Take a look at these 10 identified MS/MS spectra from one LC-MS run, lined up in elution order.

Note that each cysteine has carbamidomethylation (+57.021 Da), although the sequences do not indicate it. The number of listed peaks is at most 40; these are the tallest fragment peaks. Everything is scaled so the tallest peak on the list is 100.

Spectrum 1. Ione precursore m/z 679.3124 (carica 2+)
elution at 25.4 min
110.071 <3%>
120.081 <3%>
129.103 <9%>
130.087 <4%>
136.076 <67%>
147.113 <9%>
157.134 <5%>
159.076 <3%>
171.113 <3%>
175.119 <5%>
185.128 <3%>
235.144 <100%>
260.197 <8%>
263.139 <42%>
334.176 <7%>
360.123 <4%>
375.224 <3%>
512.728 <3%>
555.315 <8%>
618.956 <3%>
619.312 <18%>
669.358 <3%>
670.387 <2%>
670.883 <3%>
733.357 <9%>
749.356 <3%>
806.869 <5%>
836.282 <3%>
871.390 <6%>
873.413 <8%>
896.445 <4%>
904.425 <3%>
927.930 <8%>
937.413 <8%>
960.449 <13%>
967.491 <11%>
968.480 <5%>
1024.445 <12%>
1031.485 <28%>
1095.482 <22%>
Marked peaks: y1 +K (147.11) | y2 +L (260.20) | y3 +D (375.22) | y5 +PM[+15.9949] (619.31) | y6 +N (733.36) | y8 +GM[+15.9949] (937.41) | y9 +S (1024.45) | y9++ (512.73) | y10 +A (1095.48) | b2 +YV (263.14) | b3 +A (334.18) | y1-H2O (129.10) | y1-NH3 (130.09) | y5-CH4SO (555.32) | y6-CH4SO (669.36) | y8-CH4SO (873.41) | y9-CH4SO (960.45) | y10-CH4SO (1031.49) | a2 (235.14) | int. AS (159.08) | int. VA (171.11) | int. PM[+15.9949]D (360.12) | immonium Y (136.08)
Call: YVASGM[+15.9949]NPM[+15.9949]DLK
Estimated probability: 0.99
Precursor error: +3.6 ppm | Measured neutral mass: 1356.610 Da

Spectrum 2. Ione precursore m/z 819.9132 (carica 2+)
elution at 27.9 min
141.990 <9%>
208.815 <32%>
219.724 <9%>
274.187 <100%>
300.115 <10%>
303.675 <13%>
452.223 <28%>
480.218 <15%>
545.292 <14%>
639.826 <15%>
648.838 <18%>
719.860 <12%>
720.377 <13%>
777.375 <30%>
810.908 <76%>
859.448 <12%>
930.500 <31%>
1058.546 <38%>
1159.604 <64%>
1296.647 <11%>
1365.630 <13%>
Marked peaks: y2 +VR (274.19) | y8 (859.45) | y9 +A (930.50) | y10 +Q (1058.55) | y11 +T (1159.60) | y12 +H (1296.65) | y12++ (648.84) | y14++ +AA (719.86) | b5 (480.22) | b14 (1365.63) | y12-H2O++ (639.83) | a5 (452.22) | precursor-H2O++ (810.91)
Call: AEAAHTQATQALGDVR
Estimated probability: 0.90
Precursor error: -0.2 ppm | Measured neutral mass: 1637.812 Da

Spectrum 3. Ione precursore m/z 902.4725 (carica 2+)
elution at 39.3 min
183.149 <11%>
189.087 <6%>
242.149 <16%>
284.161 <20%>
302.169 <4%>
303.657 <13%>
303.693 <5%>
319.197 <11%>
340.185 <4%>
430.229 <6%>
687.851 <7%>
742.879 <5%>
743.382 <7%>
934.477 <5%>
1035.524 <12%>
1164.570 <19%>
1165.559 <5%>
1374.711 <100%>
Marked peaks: y8 (934.48) | y9 +T (1035.52) | y10 +E (1164.57) | y12 +PI (1374.71) | y12++ (687.85) | b2 +TS (189.09) | b3 +I (302.17) | b4 +Q (430.23) | y13-H2O++ (742.88) | y13-NH3++ (743.38) | b3-H2O (284.16) | int. IQ (242.15) | int. PIE (340.19)
Call: TSIQPIETSTTLVEER
Estimated probability: 0.90
Precursor error: +2.4 ppm | Measured neutral mass: 1802.930 Da

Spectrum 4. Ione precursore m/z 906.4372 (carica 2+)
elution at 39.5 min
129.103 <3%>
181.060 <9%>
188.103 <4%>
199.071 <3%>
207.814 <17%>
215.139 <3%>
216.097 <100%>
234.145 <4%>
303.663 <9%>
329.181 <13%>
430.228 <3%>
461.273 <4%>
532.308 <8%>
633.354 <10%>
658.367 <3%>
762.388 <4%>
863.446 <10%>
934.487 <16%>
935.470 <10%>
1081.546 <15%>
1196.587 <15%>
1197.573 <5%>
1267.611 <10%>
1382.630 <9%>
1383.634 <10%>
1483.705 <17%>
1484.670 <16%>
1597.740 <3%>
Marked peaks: y2 +SK (234.15) | y4 +NL (461.27) | y5 +A (532.31) | y6 +T (633.35) | y7 +E (762.39) | y8 +T (863.45) | y9 +A (934.49) | y10 +F (1081.55) | y11 +D (1196.59) | y12 +A (1267.61) | y13 +D (1382.63) | y14 +T (1483.71) | b2 +SQ (216.10) | b3 +I (329.18) | b4 +T (430.23) | y1-H2O (129.10) | b2-NH3 (199.07) | a2 (188.10) | int. IT (215.14) | y13 isotope (1383.63)
Call: SQITDADFATETANLSK
Estimated probability: 0.99
Precursor error: +0.8 ppm | Measured neutral mass: 1810.860 Da

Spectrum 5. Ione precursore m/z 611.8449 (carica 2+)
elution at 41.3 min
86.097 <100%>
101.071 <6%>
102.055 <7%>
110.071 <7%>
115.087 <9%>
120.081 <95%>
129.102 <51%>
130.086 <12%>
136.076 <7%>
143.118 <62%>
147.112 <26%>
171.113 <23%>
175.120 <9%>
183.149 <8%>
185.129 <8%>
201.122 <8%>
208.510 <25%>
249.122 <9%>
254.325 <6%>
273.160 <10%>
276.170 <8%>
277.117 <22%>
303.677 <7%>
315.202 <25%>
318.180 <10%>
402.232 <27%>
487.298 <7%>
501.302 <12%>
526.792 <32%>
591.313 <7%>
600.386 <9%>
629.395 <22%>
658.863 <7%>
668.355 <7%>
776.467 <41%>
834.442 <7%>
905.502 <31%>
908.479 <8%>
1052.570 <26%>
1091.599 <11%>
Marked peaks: y1 +K (147.11) | y3 +PA (315.20) | y4 +S (402.23) | y5 +V (501.30) | y6 +K (629.40) | y7 +F (776.47) | y8 +E (905.50) | y9 +F (1052.57) | y9++ (526.79) | b2 +GL (171.11) | b3 +F (318.18) | b8 (908.48) | y1-H2O (129.10) | y1-NH3 (130.09) | y2-NH3 (201.12) | a2 (143.12) | int. FE-CO (249.12) | int. FK (276.17) | int. FE (277.12) | immonium L/I (86.10) | immonium E (102.06) | immonium F (120.08)
Call: GLFEFKVSPAK
Estimated probability: 0.99
Precursor error: -0.4 ppm | Measured neutral mass: 1221.675 Da

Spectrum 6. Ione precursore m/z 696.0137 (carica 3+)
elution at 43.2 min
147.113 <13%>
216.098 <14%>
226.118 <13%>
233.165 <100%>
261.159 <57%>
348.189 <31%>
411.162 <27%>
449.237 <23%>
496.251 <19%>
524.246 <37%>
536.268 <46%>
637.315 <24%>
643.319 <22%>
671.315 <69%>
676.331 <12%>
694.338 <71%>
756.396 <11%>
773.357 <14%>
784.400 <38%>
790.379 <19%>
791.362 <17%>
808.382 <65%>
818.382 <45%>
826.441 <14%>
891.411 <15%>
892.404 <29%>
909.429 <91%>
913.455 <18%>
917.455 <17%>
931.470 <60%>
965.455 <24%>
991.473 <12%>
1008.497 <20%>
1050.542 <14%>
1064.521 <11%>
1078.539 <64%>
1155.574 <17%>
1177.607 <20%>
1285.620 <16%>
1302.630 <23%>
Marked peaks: y1 +K (147.11) | y4 +TSN (449.24) | y5 +S (536.27) | y6 +T (637.32) | y7 +G (694.34) | y8 +N (808.38) | y9 +T (909.43) | y10 +V (1008.50) | y11 +F (1155.57) | y12 +F (1302.63) | b2 +IF (261.16) | b3 +S (348.19) | b6 +ADH (671.32) | b7 +L (784.40) | b8 +F (931.47) | b9 +F (1078.54) | b10 +V (1177.61) | y7-H2O (676.33) | y8-NH3 (791.36) | y9-H2O (891.41) | y9-NH3 (892.40) | y10-NH3 (991.47) | y12-NH3 (1285.62) | a2 (233.17) | a6 (643.32) | a9 (1050.54) | int. TN (216.10) | int. SADH (411.16)
Call: IFSADHLFFVTNGTSTSNK
Estimated probability: 0.99
Precursor error: +1.2 ppm | Measured neutral mass: 2085.019 Da

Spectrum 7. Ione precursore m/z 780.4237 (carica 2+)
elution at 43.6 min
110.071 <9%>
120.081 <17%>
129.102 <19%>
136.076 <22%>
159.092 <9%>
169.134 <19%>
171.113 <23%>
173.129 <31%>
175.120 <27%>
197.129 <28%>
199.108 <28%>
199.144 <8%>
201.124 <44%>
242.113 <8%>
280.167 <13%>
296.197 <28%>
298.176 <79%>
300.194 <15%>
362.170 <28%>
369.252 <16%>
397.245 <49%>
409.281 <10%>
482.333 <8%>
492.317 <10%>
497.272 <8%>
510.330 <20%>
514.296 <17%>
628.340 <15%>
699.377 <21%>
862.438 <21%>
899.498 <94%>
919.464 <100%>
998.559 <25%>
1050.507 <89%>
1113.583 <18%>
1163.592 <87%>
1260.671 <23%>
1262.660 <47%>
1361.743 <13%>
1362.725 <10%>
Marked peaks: y1 +R (175.12) | y4 +PIE (514.30) | y5 +N (628.34) | y6 +A (699.38) | y7 +Y (862.44) | y8 +G (919.46) | y9 +M (1050.51) | y10 +L (1163.59) | y11 +V (1262.66) | y12 +V (1361.74) | b2 +TP (199.11) | b3 +V (298.18) | b4 +V (397.25) | b5 +L (510.33) | y4-NH3 (497.27) | b3-H2O (280.17) | b5-H2O (492.32) | a2 (171.11) | a4 (369.25) | a5 (482.33) | int. PV-CO (169.13) | int. PV (197.13) | int. VV (199.14) | int. PVV (296.20) | int. PVVL (409.28) | immonium Y (136.08)
Call: TPVVLMGYANPIER
Estimated probability: 0.99
Precursor error: +9.7 ppm | Measured neutral mass: 1558.833 Da

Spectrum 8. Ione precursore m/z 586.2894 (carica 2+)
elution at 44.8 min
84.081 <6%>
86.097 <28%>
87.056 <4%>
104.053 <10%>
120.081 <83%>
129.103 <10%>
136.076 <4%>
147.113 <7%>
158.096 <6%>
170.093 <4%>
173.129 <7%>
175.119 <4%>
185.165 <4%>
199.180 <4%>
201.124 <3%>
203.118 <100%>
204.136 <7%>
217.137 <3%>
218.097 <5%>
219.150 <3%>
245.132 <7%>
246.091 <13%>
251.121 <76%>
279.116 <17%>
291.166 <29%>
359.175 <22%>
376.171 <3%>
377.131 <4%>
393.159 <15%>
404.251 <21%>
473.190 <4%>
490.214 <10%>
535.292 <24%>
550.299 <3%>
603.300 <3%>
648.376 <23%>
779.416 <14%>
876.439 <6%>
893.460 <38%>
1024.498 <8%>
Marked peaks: y1 +K (147.11) | y2 +G (204.14) | y3 +S (291.17) | y4 +L (404.25) | y5 +M (535.29) | y6 +L (648.38) | y7 +M (779.42) | y8 +N (893.46) | y9 +M (1024.50) | b2 +FM (279.12) | b3 +N (393.16) | y1-H2O (129.10) | y8-NH3 (876.44) | a2 (251.12) | int. LS-CO (173.13) | int. LS (201.12) | int. ML-CO (217.14) | int. MN-CO (218.10) | int. ML (245.13) | int. MN (246.09) | int. NML (359.18) | int. MLM (376.17) | int. MNM (377.13) | int. MNML (490.21) | immonium K-NH3 (84.08) | immonium L/I (86.10) | immonium N (87.06) | immonium M (104.05) | immonium F (120.08)
Call: FMNMLMLSGK
Estimated probability: 0.99
Precursor error: +3.7 ppm | Measured neutral mass: 1170.564 Da

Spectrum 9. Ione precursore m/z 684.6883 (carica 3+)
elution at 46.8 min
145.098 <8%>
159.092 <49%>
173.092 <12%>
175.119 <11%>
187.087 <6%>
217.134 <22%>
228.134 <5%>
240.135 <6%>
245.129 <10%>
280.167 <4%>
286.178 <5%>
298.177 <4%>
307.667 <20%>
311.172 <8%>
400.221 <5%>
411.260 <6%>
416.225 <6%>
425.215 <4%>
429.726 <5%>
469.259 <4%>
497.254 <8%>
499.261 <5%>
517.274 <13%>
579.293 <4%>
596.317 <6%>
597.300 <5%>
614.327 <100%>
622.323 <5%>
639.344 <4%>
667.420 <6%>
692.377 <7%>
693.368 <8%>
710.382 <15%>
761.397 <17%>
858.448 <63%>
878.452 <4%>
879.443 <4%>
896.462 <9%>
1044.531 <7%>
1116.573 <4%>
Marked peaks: b6 (614.33) | b6++ (307.67) | b7 +F (761.40) | b8 +P (858.45) | b8++ (429.73) | b11++ +VPH (596.32) | b6-NH3 (597.30) | int. FP-CO (217.13) | int. FP (245.13) | int. VPHY (497.25) | immonium W (159.09)
Call: LAREGSFPVPHYWEHVK
Estimated probability: 0.85
Next best: something unlisted - 0.15
Precursor error: +2.6 ppm | Measured neutral mass: 2051.043 Da

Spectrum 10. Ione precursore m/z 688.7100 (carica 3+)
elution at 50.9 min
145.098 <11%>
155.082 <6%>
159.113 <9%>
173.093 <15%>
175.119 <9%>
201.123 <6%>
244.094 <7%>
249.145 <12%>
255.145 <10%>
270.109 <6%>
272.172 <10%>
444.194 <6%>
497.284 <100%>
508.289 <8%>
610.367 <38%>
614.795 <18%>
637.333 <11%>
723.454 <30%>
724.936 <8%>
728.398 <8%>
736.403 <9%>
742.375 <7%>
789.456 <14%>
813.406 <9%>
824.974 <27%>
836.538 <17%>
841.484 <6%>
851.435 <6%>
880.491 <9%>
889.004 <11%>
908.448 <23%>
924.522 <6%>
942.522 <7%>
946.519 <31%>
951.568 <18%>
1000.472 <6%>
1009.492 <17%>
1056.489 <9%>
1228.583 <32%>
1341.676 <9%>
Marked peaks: y1 +R (175.12) | y2 +P (272.17) | y4 +PQ (497.28) | y4++ (249.15) | y5 +L (610.37) | y6 +L (723.45) | y7 +I (836.54) | y8 +D (951.57) | y12++ (724.94) | y13++ +E (789.46) | y14++ +A (824.97) | y15++ +Q (889.00) | y16++ +D (946.52) | b2 +AT (173.09) | b8++ (444.19) | b9 +I (1000.47) | b11 +LD (1228.58) | b11++ (614.80) | b12 +I (1341.68) | y2-NH3 (255.15) | y15-NH3++ (880.49) | b2-H2O (155.08) | b3-H2O (270.11) | a2 (145.10) | int. DQ (244.09)
Call: ATDQAEDRILDILLPQPR
Estimated probability: 0.99
Precursor error: +3.4 ppm | Measured neutral mass: 2063.108 Da

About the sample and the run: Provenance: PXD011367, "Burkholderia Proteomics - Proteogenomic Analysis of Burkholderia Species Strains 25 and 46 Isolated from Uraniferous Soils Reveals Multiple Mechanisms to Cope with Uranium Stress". organism=Burkholderia sp. H5.7(2011). Recorded for this sample: strain: SRS-46; genome: SAMN08567954; material: cells; treatment: untreated (no uranium); dose: 0 µM uranium; time: 1 day; medium: 4 M medium with 0.04% yeast extract. Digestion enzyme: trypsin. For these measurements the instrument was Q Exactive.